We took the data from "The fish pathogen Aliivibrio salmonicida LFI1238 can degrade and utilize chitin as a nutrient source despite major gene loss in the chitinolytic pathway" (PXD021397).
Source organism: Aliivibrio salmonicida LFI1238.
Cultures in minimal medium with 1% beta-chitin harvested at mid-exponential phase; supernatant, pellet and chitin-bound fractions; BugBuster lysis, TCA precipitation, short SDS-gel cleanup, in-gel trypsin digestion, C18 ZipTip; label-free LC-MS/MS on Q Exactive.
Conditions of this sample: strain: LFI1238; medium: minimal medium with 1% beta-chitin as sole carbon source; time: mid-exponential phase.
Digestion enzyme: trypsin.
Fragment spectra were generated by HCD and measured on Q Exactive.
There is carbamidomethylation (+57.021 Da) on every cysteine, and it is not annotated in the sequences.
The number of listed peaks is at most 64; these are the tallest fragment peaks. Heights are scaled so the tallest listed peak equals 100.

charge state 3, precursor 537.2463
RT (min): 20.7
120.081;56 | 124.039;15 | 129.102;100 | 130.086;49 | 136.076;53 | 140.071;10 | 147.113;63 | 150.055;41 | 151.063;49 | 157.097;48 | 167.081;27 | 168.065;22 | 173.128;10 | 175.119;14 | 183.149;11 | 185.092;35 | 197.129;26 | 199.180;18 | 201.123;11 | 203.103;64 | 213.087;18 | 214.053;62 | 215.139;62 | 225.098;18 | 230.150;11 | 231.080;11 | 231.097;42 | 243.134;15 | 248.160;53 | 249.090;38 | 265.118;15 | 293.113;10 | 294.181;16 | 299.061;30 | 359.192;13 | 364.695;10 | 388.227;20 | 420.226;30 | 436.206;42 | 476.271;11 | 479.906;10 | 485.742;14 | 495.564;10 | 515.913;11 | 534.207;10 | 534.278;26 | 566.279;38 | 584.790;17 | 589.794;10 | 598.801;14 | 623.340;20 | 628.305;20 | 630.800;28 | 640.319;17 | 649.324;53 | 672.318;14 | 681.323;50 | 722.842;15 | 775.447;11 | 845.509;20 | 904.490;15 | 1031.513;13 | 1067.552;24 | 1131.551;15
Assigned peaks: [(120.08, "imm. F"), (129.10, "y1-H2O"), (130.09, "y1-NH3"), (136.08, "imm. Y"), (147.11, "y1"), (185.09, "b2-CH4SO"), (231.08, "b2-H2O"), (249.09, "b2"), (294.18, "y2"), (388.23, "y6-CH4SO^2"), (420.23, "y6^2"), (515.91, "p-CH4SO^3"), (534.28, "y8-CH4SO^2"), (566.28, "y8^2"), (598.80, "y9-CH4SO^2"), (630.80, "y9^2"), (649.32, "y10-CH4SO^2"), (672.32, "y10-H2O^2"), (681.32, "y10^2"), (775.45, "y6-CH4SO"), (904.49, "y7-CH4SO"), (1067.55, "y8-CH4SO"), (1131.55, "y8")]
ID: TM(ox)TEYELREM(ox)FK (very strong)
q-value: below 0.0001
Taxon: Aliivibrio salmonicida
Neutral mass: 1608.717 Da
Order not fixed by the main ion series: T1-M2, Y5-E6, L7-M10